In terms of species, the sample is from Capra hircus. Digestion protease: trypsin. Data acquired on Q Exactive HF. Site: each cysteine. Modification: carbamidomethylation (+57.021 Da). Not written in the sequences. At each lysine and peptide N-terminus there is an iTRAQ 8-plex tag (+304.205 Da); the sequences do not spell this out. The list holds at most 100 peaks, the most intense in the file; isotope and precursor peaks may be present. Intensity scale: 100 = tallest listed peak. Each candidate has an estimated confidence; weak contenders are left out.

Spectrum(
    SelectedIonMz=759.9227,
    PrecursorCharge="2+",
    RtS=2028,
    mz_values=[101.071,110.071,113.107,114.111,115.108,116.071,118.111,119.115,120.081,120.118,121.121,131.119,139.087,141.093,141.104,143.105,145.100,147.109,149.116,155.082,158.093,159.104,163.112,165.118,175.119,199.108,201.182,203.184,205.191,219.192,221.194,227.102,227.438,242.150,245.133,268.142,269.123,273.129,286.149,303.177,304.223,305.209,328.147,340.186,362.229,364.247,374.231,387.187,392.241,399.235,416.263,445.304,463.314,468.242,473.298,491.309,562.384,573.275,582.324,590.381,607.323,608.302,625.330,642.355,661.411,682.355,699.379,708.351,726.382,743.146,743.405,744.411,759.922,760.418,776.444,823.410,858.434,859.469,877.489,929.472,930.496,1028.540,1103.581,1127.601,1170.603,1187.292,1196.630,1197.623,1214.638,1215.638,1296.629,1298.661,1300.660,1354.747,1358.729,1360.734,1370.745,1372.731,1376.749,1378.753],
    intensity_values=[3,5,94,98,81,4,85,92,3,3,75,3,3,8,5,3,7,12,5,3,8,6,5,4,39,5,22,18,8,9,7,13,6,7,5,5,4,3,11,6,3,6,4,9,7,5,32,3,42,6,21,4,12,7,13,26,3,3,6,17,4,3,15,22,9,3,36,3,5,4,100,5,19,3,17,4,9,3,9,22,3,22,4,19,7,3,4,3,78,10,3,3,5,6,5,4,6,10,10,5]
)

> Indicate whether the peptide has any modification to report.
No.

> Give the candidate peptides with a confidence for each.
SVVADTPELQR
Posterior probability: 0.99
Also possible: none

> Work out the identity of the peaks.
175.119: y1, 303.177: y2, 416.263: y3, 642.355: y5, 743.405: y6, 858.434: y7, 929.472: y8, 1028.540: y9, 1127.601: y10, 392.241: b1, 491.309: b2, 590.381: b3, 661.411: b4, 776.444: b5, 877.489: b6, 1103.581: b8, 158.093: y1-NH3, 286.149: y2-NH3, 399.235: y3-NH3, 625.330: y5-NH3, 726.382: y6-NH3, 473.298: b2-H2O, 859.469: b6-H2O, 364.247: a1, 463.314: a2, 562.384: a3, 759.922: parent++, 199.108: internal-TP, 227.102: internal-PE, 242.150: internal-LQ, 328.147: internal-TPE, 340.186: internal-PEL, 387.187: internal-VADT, 468.242: internal-PELQ, 101.071: immonium Q, 113.107: tag reporter, 114.111: tag reporter, 115.108: tag reporter, 118.111: tag reporter, 119.115: tag reporter, 120.118: tag reporter, 121.121: tag reporter, 744.411: y6 iso1, 760.418: parent++ iso1

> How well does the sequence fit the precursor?
Since the calculated m/z is 759.9251, the error works out to -3.1 ppm.

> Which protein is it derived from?
LIM and SH3 domain protein 1 (A0A8C2S5D2), residues 99 to 109; the same sequence is also encoded elsewhere (other genes: 2).